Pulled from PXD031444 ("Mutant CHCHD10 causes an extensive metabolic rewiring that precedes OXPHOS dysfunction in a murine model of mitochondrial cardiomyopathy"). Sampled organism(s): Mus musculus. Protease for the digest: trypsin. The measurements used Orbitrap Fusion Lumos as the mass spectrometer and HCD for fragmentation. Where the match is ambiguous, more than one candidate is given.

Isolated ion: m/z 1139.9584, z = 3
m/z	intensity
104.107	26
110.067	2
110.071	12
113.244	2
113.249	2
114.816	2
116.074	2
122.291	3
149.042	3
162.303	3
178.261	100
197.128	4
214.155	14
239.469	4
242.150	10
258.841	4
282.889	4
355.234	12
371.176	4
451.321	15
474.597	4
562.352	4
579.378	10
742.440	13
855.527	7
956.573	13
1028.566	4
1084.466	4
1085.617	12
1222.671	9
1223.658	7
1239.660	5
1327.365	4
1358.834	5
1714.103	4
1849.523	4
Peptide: QLLLTADDRVNPC(cam)IGGVILFHETLYQK(tmtpro)
ID confidence: 90%
Elemental formula: C148[13C]7H250N38[15N]2O44S
Monoisotopic mass: 3416.8451 Da
Precursor error: +2.4 ppm
Intensity explained: 41%
Cleavages seen: 10 of 26
Neutral mass: 3416.853 Da
Residues whose order the peaks leave open: Q1-L2, L4-N11, P12-F20
Peak assignments:
* 110.071 = Imm-H
* 214.155 = a2
* 242.150 = b2
* 355.234 = b3
* 371.176 = PC(cam)I internal
* 451.321 = y1
* 562.352 = y2-NH3
* 579.378 = y2
* 742.440 = y3
* 855.527 = y4
* 956.573 = y5
* 1085.617 = y6
* 1222.671 = y7
* 1239.660 = b11